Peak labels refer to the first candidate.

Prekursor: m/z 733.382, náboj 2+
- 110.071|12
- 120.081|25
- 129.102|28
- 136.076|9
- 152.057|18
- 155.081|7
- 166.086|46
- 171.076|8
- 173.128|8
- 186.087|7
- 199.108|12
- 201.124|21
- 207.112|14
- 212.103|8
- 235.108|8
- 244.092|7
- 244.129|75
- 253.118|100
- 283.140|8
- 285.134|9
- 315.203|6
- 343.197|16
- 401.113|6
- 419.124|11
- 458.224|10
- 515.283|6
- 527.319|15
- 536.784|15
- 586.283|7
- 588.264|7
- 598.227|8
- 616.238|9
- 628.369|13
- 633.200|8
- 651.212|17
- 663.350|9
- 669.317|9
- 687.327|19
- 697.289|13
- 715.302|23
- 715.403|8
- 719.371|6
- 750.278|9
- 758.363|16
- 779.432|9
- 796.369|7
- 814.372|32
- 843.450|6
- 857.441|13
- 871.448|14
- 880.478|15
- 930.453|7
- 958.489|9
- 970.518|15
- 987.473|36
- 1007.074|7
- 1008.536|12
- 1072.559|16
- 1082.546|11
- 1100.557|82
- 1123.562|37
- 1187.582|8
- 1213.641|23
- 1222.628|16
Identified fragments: 120.081: imm F, 166.086: y1, 173.128: internal IS-CO, 201.124: internal IS, 235.108: y2-H2O, 244.092: internal DQ, 244.129: b3, 253.118: y2, 315.203: a4, 343.197: b4, 458.224: b5, 586.283: b6, 669.317: b7-H2O, 687.327: b7, 779.432: y7, 880.478: y8, 930.453: b9, 987.473: b10, 1008.536: y9, 1072.559: a11, 1082.546: b11-H2O, 1100.557: b11, 1123.562: y10, 1213.641: b12, 1222.628: y11
Peptide: SGVVDQTKDGLISF (99%)
PTMs: none
Intensity explained: 58%
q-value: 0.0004
Protein's organism: Homo sapiens
Residues the ladder does not order: S1-V3, K8-D9

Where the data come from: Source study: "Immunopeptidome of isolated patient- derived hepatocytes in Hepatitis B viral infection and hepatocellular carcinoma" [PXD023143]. This sample is of Homo sapiens origin. Experimental condition: extract: HLA-I bound peptides (immunoprecipitation). Enzyme: none (no digestion step). Recorded with HCD fragmentation (instrument: Orbitrap Fusion Lumos).